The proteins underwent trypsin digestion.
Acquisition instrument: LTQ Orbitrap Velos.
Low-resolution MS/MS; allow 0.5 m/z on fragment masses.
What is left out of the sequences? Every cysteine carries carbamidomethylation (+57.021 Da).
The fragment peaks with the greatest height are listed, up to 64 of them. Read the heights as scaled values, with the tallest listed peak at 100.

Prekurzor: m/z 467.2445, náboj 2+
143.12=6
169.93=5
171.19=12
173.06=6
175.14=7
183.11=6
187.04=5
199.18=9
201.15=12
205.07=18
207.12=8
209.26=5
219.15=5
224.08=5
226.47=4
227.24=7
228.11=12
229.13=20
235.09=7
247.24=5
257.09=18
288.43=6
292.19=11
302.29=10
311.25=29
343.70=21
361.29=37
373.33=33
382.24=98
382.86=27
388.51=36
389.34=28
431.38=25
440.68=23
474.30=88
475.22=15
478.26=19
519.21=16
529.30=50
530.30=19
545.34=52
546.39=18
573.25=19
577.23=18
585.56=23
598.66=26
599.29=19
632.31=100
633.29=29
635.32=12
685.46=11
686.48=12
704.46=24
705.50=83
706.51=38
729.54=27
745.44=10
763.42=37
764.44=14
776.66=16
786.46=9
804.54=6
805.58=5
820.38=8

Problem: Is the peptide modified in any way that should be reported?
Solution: Modifications to report: none.

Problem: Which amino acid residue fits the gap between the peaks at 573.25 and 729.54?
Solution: The peaks are 156.29 apart, matching arginine (R) with residue mass 156.10.

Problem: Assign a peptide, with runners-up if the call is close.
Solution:
1. GLMSALRGE - very strong, 99%

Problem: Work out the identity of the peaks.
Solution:
143.12 → a2
171.19 → b2
187.04 → y2-H2O
205.07 → y2
302.29 → b3
361.29 → y3
382.24 → y7++
474.30 → y4
475.22 → y4 isotope
545.34 → y5
546.39 → y5 isotope
573.25 → b6
632.31 → y6
633.29 → y6 isotope
729.54 → b7
745.44 → y7-H2O
763.42 → y7
764.44 → y7 isotope
786.46 → b8

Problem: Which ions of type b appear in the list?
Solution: b2, b3, b6, b7 and b8.

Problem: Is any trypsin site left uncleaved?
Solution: 1 in total, after R7.

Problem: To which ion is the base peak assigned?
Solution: Peak at m/z 632.31, assigned y6: the last 6 residues (SALRGE), charge 1+.